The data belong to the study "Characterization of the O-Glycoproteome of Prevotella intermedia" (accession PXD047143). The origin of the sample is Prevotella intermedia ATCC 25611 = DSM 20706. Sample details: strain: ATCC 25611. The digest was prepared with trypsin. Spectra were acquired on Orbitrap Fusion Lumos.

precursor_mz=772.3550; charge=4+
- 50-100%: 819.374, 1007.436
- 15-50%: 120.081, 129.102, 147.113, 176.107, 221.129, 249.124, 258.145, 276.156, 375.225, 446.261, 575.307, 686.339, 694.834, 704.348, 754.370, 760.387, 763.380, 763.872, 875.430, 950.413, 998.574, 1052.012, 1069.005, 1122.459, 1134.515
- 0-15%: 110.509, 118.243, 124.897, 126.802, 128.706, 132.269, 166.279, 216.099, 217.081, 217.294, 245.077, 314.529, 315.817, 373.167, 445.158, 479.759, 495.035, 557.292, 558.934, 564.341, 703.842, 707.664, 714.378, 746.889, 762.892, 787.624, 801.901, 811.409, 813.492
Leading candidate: FTIVHHNNGKEEITENTDGMDEEAVEK, very high
Mods: none
Molecular formula: C129H200N36O50S
Theoretical neutral mass: 3085.3935 Da
Backbone bonds with an ion: 14 of 26
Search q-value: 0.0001
Observed mass: 3085.391 Da
Order not shown by the fragments: F1-T2, I3-E12, T14-E15, N16-T17
Fragment matches: [(819.37, "y_7"), (1007.44, "y_9"), (276.16, "y_2"), (704.35, "y_6"), (1122.46, "y_10"), (129.10, "y_1-H2O"), (375.23, "y_3"), (575.31, "y_5"), (221.13, "a_2"), (258.15, "y_2-H2O"), (120.08, "immonium F"), (446.26, "y_4"), (1069.01, "b_19²⁺"), (875.43, "b_15²⁺"), (950.41, "y_8"), (147.11, "y_1"), (686.34, "y_6-H2O"), (1134.52, "b_20²⁺"), (760.39, "b_13²⁺"), (694.83, "b_12-H2O²⁺"), (249.12, "b_2"), (703.84, "b_12²⁺"), (557.29, "y_5-H2O"), (801.90, "b_14-H2O²⁺"), (445.16, "internal DEEA"), (245.08, "internal DE"), (216.10, "internal NT"), (217.08, "internal TD")]